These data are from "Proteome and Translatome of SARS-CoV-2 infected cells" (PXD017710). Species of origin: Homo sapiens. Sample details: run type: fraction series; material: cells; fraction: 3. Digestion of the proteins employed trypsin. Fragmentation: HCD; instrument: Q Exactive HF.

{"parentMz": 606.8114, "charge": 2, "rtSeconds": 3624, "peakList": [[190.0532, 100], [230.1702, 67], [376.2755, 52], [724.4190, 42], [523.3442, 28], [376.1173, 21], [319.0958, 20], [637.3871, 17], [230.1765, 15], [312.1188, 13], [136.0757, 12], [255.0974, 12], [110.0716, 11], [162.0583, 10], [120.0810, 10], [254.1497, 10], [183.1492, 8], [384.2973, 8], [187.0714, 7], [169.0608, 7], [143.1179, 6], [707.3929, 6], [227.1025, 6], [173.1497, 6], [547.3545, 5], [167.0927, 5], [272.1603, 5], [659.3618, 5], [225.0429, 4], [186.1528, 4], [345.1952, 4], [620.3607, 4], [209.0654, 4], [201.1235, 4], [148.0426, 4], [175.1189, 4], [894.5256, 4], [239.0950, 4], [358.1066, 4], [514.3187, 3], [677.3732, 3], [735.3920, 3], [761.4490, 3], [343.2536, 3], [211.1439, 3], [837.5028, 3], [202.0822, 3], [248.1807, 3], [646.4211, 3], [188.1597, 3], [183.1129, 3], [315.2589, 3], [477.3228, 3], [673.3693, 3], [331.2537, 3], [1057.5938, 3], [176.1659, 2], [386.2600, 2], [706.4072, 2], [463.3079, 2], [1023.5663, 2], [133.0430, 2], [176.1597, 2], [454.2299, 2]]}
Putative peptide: (ac)-M(ox)EGISNFK(tmt), 0.99
Calculated mass: 1211.6059 Da | Precursor mass error: +1.9 ppm | Matched intensity: 71% | Bond coverage: 7 of 7 | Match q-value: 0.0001 | From protein: Lymphokine-activated killer T-cell-originated protein kinase (PBK, Q96KB5) | Precursor neutral mass: 1211.608 Da | Order taken from the database: none
Peak annotations:
* 120.0810 = immonium F
* 162.0583 = a1
* 169.0608 = internal-EG-H2O
* 183.1129 = internal-IS-H2O
* 187.0714 = internal-EG
* 190.0532 = b1
* 201.1235 = internal-IS
* 202.0822 = internal-SN
* 230.1702 = whole tag
* 255.0974 = b2-CH4SO
* 312.1188 = b3-CH4SO
* 319.0958 = b2
* 358.1066 = b3-H2O
* 376.1173 = b3
* 376.2755 = y1
* 523.3442 = y2
* 620.3607 = y3-NH3
* 637.3871 = y3
* 706.4072 = y4-H2O
* 707.3929 = y4-NH3
* 724.4190 = y4
* 837.5028 = y5
* 894.5256 = y6
* 1023.5663 = y7